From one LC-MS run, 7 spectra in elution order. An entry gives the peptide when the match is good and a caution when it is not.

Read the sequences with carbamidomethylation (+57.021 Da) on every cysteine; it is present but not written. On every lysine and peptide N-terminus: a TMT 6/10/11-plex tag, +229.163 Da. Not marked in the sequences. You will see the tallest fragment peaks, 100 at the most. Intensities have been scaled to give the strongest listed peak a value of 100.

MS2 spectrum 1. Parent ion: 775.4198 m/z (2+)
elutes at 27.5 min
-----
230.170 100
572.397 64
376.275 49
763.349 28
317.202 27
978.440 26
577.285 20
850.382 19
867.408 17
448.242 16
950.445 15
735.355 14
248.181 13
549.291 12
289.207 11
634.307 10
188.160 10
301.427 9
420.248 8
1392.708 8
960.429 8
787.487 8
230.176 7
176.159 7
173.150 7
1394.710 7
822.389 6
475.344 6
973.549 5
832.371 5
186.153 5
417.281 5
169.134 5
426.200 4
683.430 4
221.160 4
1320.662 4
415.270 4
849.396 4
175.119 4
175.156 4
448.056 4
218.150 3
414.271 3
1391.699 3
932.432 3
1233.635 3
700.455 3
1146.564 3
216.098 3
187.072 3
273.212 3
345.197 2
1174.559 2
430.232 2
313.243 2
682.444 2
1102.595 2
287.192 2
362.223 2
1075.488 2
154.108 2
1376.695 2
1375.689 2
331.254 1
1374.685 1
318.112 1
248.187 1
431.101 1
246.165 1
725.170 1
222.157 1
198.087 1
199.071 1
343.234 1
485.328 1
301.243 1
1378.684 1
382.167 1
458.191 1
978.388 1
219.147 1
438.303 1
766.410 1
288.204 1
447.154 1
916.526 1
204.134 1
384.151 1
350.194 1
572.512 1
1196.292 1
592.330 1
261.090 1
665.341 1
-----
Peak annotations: 376.275 y1+ +K, 475.344 y2+ +V, 572.397 y3+ +P, 700.455 y4+ +Q, 787.487 y5+ +S, 916.526 y6+ +E, 973.549 y7+ +G, 1102.595 y8+ +E, 1233.635 y9+ +M, 317.202 b1+ +S, 448.242 b2+ +M, 577.285 b3+ +E, 634.307 b4+ +G, 763.349 b5+ +E, 850.382 b6+ +S, 978.440 b7+ +Q, 1075.488 b8+ +P, 1174.559 b9+ +V, 682.444 y4-H2O+, 683.430 y4-NH3+, 430.232 b2-H2O+, 832.371 b6-H2O+, 960.429 b7-H2O+, 289.207 a1+, 420.248 a2+, 549.291 a3+, 735.355 a5+, 822.389 a6+, 950.445 a7+, 1146.564 a9+, 766.410 p-H2O++, 187.072 EG internal, 198.087 SQ-H2O internal, 216.098 SQ internal, 261.090 ME internal, 318.112 MEG internal, 447.154 MEGE internal, 230.170 tag ion
Likeliest peptide: SMEGESQPVK (99%)
Termini: one end was not made by the enzyme

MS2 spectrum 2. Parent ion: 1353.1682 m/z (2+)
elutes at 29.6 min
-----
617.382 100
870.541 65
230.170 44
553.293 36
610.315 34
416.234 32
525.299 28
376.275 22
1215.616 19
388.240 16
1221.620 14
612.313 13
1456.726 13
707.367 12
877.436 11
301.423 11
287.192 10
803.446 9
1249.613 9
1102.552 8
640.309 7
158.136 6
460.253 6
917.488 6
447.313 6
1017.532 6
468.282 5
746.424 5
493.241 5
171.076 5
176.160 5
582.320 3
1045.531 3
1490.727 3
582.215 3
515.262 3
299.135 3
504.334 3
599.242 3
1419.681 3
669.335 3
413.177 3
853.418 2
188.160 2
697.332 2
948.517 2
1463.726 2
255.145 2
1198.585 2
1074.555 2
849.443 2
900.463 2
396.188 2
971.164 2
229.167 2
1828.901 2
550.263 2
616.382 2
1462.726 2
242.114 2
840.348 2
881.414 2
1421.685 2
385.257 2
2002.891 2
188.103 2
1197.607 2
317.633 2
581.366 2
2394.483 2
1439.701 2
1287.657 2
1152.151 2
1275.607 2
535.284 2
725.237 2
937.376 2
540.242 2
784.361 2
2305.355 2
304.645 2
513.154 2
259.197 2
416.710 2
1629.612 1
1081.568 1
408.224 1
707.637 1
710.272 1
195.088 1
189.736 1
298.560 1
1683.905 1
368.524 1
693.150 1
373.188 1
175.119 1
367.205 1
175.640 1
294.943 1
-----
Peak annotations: 376.275 y1+ +K, 447.313 y2+ +A, 504.334 y3+ +G, 617.382 y4+ +P(ox), 746.424 y5+ +E, 803.446 y6+ +G, 917.488 y7+ +N, 1215.616 y10+ +P(ox)GQ, 1456.726 y13+ +P(ox)GA, 1828.901 y17+, 287.192 b1+ +G, 416.234 b2+ +E, 553.293 b3+ +H, 610.315 b4+ +G, 707.367 b5+ +P, 877.436 b7+ +P(ox)G, 1045.531 b9+ +PA, 1102.552 b10+ +G, 1249.613 b11+ +F, 1419.681 b13+ +P(ox)G, 1490.727 b14+ +A, 900.463 y7-NH3+, 1197.607 y10-H2O+, 1198.585 y10-NH3+, 1439.701 y13-NH3+, 535.284 b3-H2O+, 259.197 a1+, 388.240 a2+, 525.299 a3+, 582.320 a4+, 849.443 a7+, 1017.532 a9+, 1074.555 a10+, 1221.620 a11+, 1462.726 a14+, 171.076 P(ox)G internal, 195.088 HG internal, 242.114 P(ox)GA internal, 299.135 P(ox)GQ internal, 373.188 PAGF internal, 396.188 P(ox)GPAG internal, 413.177 P(ox)GQN internal, 493.241 PP(ox)GPAG internal, 540.242 P(ox)GAP(ox)GQ internal, 599.242 P(ox)GQNGE internal, 230.170 tag ion, 1463.726 a14+ M+1
Likeliest peptide: GEHGPP(ox)GPAGFP(ox)GAP(ox)GQNGEP(ox)GAK (75%); else none of these (25%)

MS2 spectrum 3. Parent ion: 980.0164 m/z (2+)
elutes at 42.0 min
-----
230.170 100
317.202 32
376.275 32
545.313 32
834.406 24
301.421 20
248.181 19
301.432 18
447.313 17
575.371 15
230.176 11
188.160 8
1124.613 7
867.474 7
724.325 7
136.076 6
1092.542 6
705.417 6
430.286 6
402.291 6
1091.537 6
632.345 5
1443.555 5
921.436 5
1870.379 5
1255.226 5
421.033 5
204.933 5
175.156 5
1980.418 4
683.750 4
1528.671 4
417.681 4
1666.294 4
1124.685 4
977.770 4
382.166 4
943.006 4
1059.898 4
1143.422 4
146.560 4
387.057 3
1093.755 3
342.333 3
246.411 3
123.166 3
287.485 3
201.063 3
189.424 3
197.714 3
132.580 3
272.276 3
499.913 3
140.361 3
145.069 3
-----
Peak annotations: 376.275 y1+ +K, 447.313 y2+ +A, 575.371 y3+ +Q, 867.474 y5+ +YE, 1124.613 y8+ +SGI, 317.202 b1+ +S, 430.286 b2+ +I, 545.313 b3+ +D, 632.345 b4+ +S, 834.406 b6+ +SD, 921.436 b7+ +S, 1091.537 b9+ +GI, 402.291 a2+, 136.076 imm(Y), 230.170 tag ion, 1092.542 b9+ M+1
Likeliest peptide: SIDSSDSGIYEQAK with an M+1 precursor (99%)
Species: Mus musculus

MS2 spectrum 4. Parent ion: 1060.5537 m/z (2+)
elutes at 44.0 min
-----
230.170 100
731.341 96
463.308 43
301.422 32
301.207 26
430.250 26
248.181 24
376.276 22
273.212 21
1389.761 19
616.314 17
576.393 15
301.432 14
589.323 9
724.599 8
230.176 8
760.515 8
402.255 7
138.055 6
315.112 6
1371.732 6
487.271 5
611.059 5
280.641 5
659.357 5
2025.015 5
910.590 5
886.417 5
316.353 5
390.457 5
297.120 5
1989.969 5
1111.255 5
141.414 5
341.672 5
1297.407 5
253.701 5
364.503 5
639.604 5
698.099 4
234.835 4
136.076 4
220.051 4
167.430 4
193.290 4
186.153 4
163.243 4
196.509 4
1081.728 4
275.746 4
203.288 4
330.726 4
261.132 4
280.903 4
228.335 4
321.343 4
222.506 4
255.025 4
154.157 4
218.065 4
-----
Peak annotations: 376.276 y1+ +K, 463.308 y2+ +S, 576.393 y3+ +I, 760.515 y5+ +AL, 301.207 b1+ +A, 430.250 b2+ +E, 487.271 b3+ +G, 616.314 b4+ +E, 731.341 b5+ +D, 273.212 a1+, 402.255 a2+, 315.112 PGC internal, 230.170 tag ion
Likeliest peptide: AEGEDPGCANQALISK with an M+2 precursor (98%)
Species: Mus musculus

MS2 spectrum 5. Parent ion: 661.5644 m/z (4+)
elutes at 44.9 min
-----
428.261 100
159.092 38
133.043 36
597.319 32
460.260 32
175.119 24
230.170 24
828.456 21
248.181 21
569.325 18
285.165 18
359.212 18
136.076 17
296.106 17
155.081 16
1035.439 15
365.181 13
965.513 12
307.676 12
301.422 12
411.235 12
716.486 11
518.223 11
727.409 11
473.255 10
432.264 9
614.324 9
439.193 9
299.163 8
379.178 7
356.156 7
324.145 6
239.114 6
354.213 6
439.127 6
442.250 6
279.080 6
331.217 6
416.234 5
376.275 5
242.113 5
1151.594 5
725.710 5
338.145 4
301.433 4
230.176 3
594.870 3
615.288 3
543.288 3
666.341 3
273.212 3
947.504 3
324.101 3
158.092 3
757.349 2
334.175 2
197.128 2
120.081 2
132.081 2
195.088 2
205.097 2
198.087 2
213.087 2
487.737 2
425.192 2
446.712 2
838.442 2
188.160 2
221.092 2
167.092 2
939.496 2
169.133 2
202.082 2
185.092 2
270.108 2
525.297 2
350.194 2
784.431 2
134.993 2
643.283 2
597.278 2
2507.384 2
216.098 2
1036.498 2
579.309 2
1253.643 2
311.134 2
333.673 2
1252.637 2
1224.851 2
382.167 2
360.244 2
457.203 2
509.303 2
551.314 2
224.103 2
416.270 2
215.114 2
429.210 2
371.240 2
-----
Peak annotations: 175.119 y1+ +R, 371.240 y3+ +PV, 428.261 y4+ +G, 543.288 y5+ +D, 614.324 y6+ +A, 727.409 y7+ +L, 828.456 y8+ +T, 965.513 y9+ +H, 1151.594 y10+ +W, 1252.637 y11+ +T, 359.212 b1+ +E, 460.260 b2+ +T, 597.319 b3+ +H, 299.163 b3++, 757.349 b4+ +C, 379.178 b4++, 1035.439 b6+ +YD, 518.223 b6++, 158.092 y1-NH3+, 354.213 y3-NH3+, 411.235 y4-NH3+, 947.504 y9-H2O+, 442.250 b2-H2O+, 579.309 b3-H2O+, 331.217 a1+, 432.264 a2+, 569.325 a3+, 155.081 PG internal, 169.133 PV-CO internal, 185.092 DP-CO internal, 197.128 PV internal, 198.087 NT-H2O internal, 202.082 SN internal, 213.087 DP internal, 216.098 NT internal, 224.103 PGS-H2O internal, 239.114 TH internal, 242.113 PGS internal, 270.108 DPG internal, 296.106 CY-CO internal, 324.101 CY internal, 324.145 WH internal, 356.156 PGSN internal, 425.192 TWH internal, 439.127 CYD internal, 457.203 PGSNT internal, 643.283 PGSNTW internal, 133.043 imm(C(cam)), 136.076 imm(Y), 159.092 imm(W), 230.170 tag ion, 1253.643 y11+ M+1
Likeliest peptide: ETHCYDPGSNTWHTLADGPVR with an M+1 precursor (98%)
Species: Mus musculus

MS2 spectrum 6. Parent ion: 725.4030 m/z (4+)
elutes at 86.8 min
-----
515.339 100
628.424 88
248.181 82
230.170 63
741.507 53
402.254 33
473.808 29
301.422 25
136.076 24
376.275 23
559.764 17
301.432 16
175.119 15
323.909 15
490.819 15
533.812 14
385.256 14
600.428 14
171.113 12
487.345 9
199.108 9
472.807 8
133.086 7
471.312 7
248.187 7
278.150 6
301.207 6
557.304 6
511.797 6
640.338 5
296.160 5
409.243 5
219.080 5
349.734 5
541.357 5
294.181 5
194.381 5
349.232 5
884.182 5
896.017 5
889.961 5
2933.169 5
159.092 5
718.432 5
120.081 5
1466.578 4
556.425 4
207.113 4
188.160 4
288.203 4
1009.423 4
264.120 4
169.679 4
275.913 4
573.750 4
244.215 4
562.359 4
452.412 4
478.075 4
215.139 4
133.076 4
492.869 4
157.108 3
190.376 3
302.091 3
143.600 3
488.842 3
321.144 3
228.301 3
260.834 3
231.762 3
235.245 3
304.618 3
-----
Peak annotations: 175.119 y1+ +R, 288.203 y2+ +I, 385.256 y3+ +P, 541.357 y4+ +R, 349.232 y5++ +R, 301.207 b1+ +A, 402.254 b2+ +T, 515.339 b3+ +L, 628.424 b4+ +L, 741.507 b5+ +L, 157.108 y1-H2O+, 511.797 y8-H2O++, 487.345 a3+, 600.428 a4+, 278.150 PPT-H2O internal, 296.160 PPT internal, 409.243 LPPT internal, 230.170 tag ion, 349.734 y5++ M+1
Likeliest peptide: ATLLLPPTLM(ox)AASSEDDIDRRPIR with an M+2 precursor (55%); else ATLLLP(ox)PTLMAASSEDDIDRRPIR with an M+2 precursor (15%); else ATLLLPP(ox)TLMAASSEDDIDRRPIR with an M+2 precursor (15%)
Too few site-determining ions to place the modification firmly.
Species: Mus musculus

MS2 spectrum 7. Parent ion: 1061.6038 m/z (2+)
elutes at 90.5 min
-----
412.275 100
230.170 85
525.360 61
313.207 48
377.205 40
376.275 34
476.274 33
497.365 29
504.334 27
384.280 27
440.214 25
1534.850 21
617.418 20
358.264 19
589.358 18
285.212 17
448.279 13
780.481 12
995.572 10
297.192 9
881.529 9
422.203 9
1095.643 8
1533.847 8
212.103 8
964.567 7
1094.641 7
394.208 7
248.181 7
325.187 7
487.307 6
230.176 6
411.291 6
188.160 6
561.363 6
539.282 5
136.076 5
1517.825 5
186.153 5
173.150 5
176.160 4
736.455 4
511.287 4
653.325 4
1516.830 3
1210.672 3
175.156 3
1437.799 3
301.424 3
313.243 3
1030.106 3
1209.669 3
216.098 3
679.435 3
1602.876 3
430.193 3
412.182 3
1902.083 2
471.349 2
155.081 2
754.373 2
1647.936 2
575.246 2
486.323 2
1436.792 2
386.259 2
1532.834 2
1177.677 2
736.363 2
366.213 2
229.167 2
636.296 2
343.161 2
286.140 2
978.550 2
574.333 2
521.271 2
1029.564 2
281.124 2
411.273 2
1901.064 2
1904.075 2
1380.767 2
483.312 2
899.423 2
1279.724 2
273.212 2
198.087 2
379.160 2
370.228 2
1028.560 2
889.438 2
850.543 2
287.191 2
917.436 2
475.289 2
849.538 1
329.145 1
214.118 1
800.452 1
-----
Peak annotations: 376.275 y1+ +K, 504.334 y2+ +Q, 617.418 y3+ +L, 780.481 y4+ +Y, 881.529 y5+ +T, 995.572 y6+ +N, 1094.641 y7+ +V, 1209.669 y8+ +D, 1436.792 y11+ +GGI, 1533.847 y12+ +P, 377.205 b1+ +M(ox), 476.274 b2+ +V, 589.358 b3+ +I, 800.452 b6+ +PGG, 1028.560 b8+ +ID, 358.264 y1-H2O+, 486.323 y2-H2O+, 487.307 y2-NH3+, 978.550 y6-NH3+, 1516.830 y12-NH3+, 412.275 b2-CH4SO+, 525.360 b3-CH4SO+, 679.435 b5-CH4SO+, 736.455 b6-CH4SO+, 849.538 b7-CH4SO+, 964.567 b8-CH4SO+, 1177.677 b10-CH4SO+, 448.279 a2+, 561.363 a3+, 212.103 PGG internal, 286.140 GID internal, 325.187 IPGG internal, 329.145 DVN internal, 343.161 GGID internal, 379.160 NTY internal, 430.193 DVNT internal, 440.214 PGGID internal, 539.282 PGGIDV internal, 136.076 imm(Y), 230.170 tag ion, 850.543 b7-CH4SO+ M+1, 1029.564 b8+ M+1, 1095.643 y7+ M+1, 1210.672 y8+ M+1, 1437.799 y11+ M+1, 1517.825 y12-NH3+ M+1
Likeliest peptide: M(ox)VIPGGIDVNTYLQK (99%)
Species: Mus musculus

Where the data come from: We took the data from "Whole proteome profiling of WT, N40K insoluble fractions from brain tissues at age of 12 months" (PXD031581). The sample was sourced from Mus musculus. Recorded for this sample: run type: fraction series; material: hippocampus; time: 12 months of age; extract: RIPA-insoluble fraction (8 M urea, 2% SDS); tmt mix: wild type and N40K transgenic; fraction: 30. The peptides come from proteins digested with trypsin. MS2 spectra: HCD, acquired on Q Exactive HF.